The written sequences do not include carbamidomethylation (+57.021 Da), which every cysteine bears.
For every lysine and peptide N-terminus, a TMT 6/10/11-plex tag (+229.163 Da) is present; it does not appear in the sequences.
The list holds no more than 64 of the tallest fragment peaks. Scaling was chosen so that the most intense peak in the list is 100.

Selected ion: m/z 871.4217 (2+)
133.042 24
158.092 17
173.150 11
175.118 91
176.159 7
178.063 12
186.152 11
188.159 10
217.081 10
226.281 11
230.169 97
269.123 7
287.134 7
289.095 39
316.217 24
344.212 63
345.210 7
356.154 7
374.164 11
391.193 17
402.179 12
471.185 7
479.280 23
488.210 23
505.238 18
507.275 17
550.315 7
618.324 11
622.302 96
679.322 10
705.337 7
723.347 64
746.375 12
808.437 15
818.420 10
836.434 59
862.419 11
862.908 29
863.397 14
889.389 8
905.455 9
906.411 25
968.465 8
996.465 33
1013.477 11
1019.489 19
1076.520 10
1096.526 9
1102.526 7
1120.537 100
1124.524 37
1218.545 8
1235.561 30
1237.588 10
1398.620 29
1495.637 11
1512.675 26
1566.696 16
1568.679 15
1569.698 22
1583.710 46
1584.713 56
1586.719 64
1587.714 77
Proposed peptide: NYDTICQINSER, probability 0.99
Mods: only the fixed ones
Formula: C69[13C]4H117N20[15N]O26S
Share of listed intensity explained: 69%
Cleavages seen: 10 of 11
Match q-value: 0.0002
Protein match: Dystonin (DST, Q03001)
Protein positions: 5917-5928
Species: Homo sapiens
Peak annotations:
- 1120.537: y9
- 230.169: intact tag
- 622.302: b3
- 175.118: y1
- 723.347: b4
- 344.212: b1
- 836.434: b5
- 289.095: int. CQ
- 1124.524: b7
- 996.465: b6
- 1235.561: y10
- 1398.620: y11
- 862.908: parent-NH3++
- 906.411: y7
- 316.217: a1
- 133.042: C(cam) immonium
- 479.280: a2
- 488.210: y4-NH3
- 1019.489: y8
- 505.238: y4
- 158.092: y1-NH3
- 507.275: b2
- 391.193: y3
- 808.437: a5
- 746.375: y6
- 402.179: int. ICQ
- 618.324: y5
- 862.419: parent-H2O++
- 374.164: y3-NH3
- 217.081: int. DT
- 818.420: b5-H2O
- 1096.526: a7
- 968.465: a6
- 1218.545: y10-NH3
- 889.389: y7-NH3
- 1102.526: y9-H2O
- 705.337: b4-H2O
- 287.134: y2-NH3

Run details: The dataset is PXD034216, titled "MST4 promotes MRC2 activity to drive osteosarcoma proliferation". Organism(s): Homo sapiens. Conditions of this sample: strain: SaOS-2; material: osteosarcoma cells; tmt mix: MST4 overexpression and empty vector control, three replicates each. The proteins underwent trypsin digestion. Instrument = Orbitrap Fusion; fragmentation = HCD.